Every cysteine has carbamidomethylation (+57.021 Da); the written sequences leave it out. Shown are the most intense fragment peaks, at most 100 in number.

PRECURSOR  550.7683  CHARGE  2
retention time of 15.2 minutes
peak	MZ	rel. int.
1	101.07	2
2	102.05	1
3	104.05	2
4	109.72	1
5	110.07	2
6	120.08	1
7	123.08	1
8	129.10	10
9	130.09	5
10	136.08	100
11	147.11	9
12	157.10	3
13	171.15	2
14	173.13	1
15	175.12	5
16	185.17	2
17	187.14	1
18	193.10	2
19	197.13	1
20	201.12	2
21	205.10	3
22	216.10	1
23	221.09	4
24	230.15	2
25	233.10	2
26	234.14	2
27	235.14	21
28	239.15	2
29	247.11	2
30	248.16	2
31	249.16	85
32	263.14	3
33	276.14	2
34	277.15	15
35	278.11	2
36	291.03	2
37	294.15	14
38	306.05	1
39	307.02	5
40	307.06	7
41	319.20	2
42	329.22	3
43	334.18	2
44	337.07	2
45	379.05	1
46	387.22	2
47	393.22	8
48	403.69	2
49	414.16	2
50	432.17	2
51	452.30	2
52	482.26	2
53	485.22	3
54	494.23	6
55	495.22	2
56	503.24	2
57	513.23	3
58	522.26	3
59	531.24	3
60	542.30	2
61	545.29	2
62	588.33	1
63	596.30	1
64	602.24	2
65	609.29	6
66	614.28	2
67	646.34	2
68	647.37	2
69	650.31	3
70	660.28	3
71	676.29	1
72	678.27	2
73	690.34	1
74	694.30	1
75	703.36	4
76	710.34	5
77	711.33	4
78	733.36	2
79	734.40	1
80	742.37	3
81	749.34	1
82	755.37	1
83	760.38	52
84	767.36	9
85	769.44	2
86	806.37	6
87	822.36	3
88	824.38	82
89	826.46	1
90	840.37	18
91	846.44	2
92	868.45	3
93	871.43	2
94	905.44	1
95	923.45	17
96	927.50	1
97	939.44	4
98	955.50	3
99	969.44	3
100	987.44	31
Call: IYGGTSEVM[Oxidation]K, 99%
Chemical formula: C47H77N11O17S | Calculated monoisotopic mass: 1099.5220 Da | Matched intensity: 74% | Backbone bonds with an ion: 9 of 9 | Organism: Streptomyces albidoflavus | Order not fixed by the main ion series: none
Annotation: immonium E = 102.05; immonium M = 104.05; y1-H2O = 129.10; y1-NH3 = 130.09; immonium Y = 136.08; y1 = 147.11; YG-CO internal = 193.10; GGT internal = 216.10; YG internal = 221.09; y2-CH4SO = 230.15; VM[Oxidation] internal = 247.11; a2 = 249.16; y2-H2O = 276.14; b2 = 277.15; YGG internal = 278.11; y2 = 294.15; y3-CH4SO = 329.22; b3 = 334.18; y3 = 393.22; y8-H2O^2 = 403.69; y9-H2O^2 = 485.22; y9^2 = 494.23; y4 = 522.26; y5-CH4SO = 545.29; y5 = 609.29; y6-CH4SO = 646.34; y7-CH4SO = 703.36; y6 = 710.34; y7-H2O = 749.34; y8-CH4SO = 760.38; y7 = 767.36; y8-H2O = 806.37; y8 = 824.38; y9-CH4SO = 923.45; y9-H2O = 969.44; y9 = 987.44

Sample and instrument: Protease for the digest: trypsin. Tandem mass spectra were obtained on Orbitrap Exploris 480 by means of HCD fragmentation.